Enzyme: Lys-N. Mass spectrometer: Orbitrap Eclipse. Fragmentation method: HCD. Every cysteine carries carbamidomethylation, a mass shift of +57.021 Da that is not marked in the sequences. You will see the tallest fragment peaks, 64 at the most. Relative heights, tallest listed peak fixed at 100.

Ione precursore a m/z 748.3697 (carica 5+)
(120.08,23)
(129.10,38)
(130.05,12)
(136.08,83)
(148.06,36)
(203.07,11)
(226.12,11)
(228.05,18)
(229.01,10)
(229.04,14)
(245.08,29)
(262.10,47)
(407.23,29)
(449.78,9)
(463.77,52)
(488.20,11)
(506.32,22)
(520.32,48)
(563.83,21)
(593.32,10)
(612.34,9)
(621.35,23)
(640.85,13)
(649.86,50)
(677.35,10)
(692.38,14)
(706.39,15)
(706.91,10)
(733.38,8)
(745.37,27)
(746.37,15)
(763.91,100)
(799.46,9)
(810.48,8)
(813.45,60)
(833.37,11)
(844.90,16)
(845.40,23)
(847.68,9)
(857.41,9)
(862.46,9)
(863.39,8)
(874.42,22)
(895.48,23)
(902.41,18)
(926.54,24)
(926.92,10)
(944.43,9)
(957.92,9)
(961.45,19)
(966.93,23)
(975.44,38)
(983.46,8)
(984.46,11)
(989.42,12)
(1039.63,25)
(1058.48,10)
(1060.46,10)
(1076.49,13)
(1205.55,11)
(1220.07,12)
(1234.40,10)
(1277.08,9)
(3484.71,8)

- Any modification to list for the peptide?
  Yes. Reportable: deamidation on N11.

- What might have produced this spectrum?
  KQRITADLLSN(deam)GIDVYPQKEFDEDSEDRLVNE, 0.98

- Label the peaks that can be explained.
  - b2-H2O(2+), 120.08
- y1-H2O, 130.05
- imm(Y), 136.08
- y1, 148.06
- int(SN(deam)), 203.07
- int(PQ), 226.12
- y2-NH3, 245.08
- y2, 262.10
- b7(2+), 407.23
- b8(2+), 463.77
- b9(2+), 520.32
- b10(2+), 563.83
- y5-H2O, 612.34
- b11(2+), 621.35
- b12-H2O(2+), 640.85
- b12(2+), 649.86
- b13(2+), 706.39
- b14(2+), 763.91
- b7, 813.45
- y7-NH3, 857.41
- y7, 874.42
- b8, 926.54
- y15(2+), 926.92
- y8-NH3, 944.43
- y8, 961.45
- y16-NH3(2+), 966.93
- y16(2+), 975.44
- b9, 1039.63
- y9-H2O, 1058.48
- y9, 1076.49

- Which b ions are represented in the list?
  b7, b8, b9, b10, b11, b12, b13 and b14.

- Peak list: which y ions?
  y1, y2, y7, y8, y9, y15 and y16.

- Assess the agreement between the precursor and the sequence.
  Expected m/z 748.3686; deviation +1.4 ppm.